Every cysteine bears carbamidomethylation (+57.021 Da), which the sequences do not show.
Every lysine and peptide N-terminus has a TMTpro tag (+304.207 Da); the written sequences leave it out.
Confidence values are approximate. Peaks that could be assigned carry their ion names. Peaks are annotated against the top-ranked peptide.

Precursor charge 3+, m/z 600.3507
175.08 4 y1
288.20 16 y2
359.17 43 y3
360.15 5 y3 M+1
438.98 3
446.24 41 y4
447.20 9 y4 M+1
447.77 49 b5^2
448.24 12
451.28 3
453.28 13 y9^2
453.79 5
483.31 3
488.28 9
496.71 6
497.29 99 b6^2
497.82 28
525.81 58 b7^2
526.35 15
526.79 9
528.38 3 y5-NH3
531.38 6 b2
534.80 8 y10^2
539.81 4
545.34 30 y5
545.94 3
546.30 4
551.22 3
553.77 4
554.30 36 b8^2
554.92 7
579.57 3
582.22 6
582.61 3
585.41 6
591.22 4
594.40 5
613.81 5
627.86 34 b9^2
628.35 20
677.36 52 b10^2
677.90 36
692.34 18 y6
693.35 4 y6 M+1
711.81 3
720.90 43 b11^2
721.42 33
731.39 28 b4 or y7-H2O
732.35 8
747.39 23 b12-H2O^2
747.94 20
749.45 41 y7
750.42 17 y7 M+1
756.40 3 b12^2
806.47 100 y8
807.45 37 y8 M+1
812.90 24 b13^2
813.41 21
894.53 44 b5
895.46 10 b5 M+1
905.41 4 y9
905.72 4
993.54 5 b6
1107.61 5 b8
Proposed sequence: LLAEYVGGFVSAIR
Confidence: 0.99
Modified residues: only the fixed ones
Precursor mass error: -0.6 ppm
Share of listed intensity explained: 76%
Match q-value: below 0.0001
Species: Streptomyces formicae
Precursor neutral mass: 1798.030 Da
Order not fixed by the main ion series: L1-L2, A3-E4

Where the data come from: Species: Streptomyces formicae. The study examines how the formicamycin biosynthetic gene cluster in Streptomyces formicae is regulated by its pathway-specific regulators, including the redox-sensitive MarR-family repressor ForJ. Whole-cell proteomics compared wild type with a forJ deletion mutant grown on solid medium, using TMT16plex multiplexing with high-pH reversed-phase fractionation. Experimental condition: material: whole-cell biomass; medium: SFM agar; time: 5 days growth. Proteins were cut into peptides with trypsin. Precursors were fragmented using CID; instrument: Orbitrap Eclipse. The fragment scans are low resolution (about ±0.5 m/z).